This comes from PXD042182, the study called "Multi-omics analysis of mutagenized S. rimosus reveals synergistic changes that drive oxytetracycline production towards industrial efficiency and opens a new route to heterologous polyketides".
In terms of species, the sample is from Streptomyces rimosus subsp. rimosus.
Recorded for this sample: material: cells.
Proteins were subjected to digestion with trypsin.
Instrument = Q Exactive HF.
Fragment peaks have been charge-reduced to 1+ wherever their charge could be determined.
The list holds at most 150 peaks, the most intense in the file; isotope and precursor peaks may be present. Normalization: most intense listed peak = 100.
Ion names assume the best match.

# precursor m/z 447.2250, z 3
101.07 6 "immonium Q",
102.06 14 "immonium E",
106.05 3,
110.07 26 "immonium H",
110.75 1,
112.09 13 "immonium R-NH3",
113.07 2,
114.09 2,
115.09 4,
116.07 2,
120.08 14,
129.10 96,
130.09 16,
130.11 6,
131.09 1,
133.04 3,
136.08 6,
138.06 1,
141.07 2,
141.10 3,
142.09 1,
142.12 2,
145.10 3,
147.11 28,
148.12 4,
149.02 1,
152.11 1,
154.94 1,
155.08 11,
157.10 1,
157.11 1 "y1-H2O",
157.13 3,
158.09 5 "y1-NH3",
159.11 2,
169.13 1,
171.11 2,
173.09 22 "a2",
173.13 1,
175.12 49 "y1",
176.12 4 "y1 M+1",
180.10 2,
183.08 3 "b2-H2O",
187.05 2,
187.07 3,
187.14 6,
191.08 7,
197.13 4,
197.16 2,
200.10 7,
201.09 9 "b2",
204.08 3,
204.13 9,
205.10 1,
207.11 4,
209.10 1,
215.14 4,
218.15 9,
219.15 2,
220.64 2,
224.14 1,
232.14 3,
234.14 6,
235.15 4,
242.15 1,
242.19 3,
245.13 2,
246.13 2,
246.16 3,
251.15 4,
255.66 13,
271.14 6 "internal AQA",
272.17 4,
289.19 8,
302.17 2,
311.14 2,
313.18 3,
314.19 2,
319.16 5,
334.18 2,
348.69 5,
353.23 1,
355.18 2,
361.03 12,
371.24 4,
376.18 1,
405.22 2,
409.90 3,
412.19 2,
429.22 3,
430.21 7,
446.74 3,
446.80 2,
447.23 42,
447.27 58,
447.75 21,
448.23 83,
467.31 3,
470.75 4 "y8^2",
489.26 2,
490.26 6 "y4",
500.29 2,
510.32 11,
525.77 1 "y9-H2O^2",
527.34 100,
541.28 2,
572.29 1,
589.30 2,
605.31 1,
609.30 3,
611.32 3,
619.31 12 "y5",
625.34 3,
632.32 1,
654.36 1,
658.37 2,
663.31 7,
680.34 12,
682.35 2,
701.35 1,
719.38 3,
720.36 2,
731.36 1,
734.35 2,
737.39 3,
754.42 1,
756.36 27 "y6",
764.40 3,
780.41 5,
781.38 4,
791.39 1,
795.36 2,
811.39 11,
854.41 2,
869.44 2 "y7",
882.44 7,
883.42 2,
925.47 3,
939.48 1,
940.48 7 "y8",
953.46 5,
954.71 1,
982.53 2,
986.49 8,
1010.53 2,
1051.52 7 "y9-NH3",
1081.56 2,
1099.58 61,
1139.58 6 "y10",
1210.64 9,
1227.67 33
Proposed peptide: AEAQALHEVSER
Confidence: high
Modified residues: none
Elemental formula: C55H90N18O21
Calculated mass: 1338.6528 Da
Share of listed intensity explained: 20%
Backbone bonds with an ion: 7 of 11
Protein match: DUF4239 domain-containing protein (SRIMR7_05065, A0ABY3YU19)
Position in protein: 77-88
Organism: Streptomyces rimosus
Precursor neutral mass: 1338.653 Da
Stretches of unproven order: A1-E2, A3-Q4, V9-E11